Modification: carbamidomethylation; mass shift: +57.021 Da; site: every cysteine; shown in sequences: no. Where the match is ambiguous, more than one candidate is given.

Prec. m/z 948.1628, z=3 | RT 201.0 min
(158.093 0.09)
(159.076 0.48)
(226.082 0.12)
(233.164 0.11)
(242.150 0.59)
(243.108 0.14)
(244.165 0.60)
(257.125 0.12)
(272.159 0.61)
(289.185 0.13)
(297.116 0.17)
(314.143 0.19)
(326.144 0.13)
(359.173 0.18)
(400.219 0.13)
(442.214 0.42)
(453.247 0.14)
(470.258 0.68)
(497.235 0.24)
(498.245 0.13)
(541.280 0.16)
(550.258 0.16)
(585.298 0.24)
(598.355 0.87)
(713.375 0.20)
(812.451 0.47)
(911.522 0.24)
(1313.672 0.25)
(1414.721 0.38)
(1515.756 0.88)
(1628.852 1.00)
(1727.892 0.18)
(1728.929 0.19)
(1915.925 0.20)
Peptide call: SALQNAASIAGMVLTTECIVVDKPEPK (0.99)
Modified residues: only the fixed ones
Chemical formula: C122H208N32O41S2
Mass error: +1.7 ppm
Bond coverage: 14 of 26
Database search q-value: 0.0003
Measured neutral mass: 2841.467 Da
Residues whose order the peaks leave open: S1-A2, N5-A6, A7-V13, E17-I19, P24-E25, P26-K27
Marked peaks:
(158.093 0.09) = ?
(159.076 0.48) = b2+
(226.082 0.12) = ?
(233.164 0.11) = ?
(242.150 0.59) = int LQ
(243.108 0.14) = int QN
(244.165 0.60) = y2+
(257.125 0.12) = int NAA
(272.159 0.61) = b3+
(289.185 0.13) = ?
(297.116 0.17) = ?
(314.143 0.19) = int QNA
(326.144 0.13) = ?
(359.173 0.18) = int AGMV
(400.219 0.13) = b4+
(442.214 0.42) = ?
(453.247 0.14) = ?
(470.258 0.68) = y4+
(497.235 0.24) = b5-NH3+
(498.245 0.13) = ?
(541.280 0.16) = ?
(550.258 0.16) = ?
(585.298 0.24) = b6+
(598.355 0.87) = y5+
(713.375 0.20) = y6+
(812.451 0.47) = y7+
(911.522 0.24) = y8+
(1313.672 0.25) = y11+
(1414.721 0.38) = y12+
(1515.756 0.88) = y13+
(1628.852 1.00) = y14+
(1727.892 0.18) = ?
(1728.929 0.19) = ?
(1915.925 0.20) = ?

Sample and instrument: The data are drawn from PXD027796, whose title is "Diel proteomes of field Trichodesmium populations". Sample details: organism: Trichodesmium; material: colonies of mixed morphology; setting: open ocean surface, subtropical Atlantic; extract: SDS protein extract, tryptic digest. Proteolysis was carried out with trypsin. MS/MS acquired on Q Exactive HF.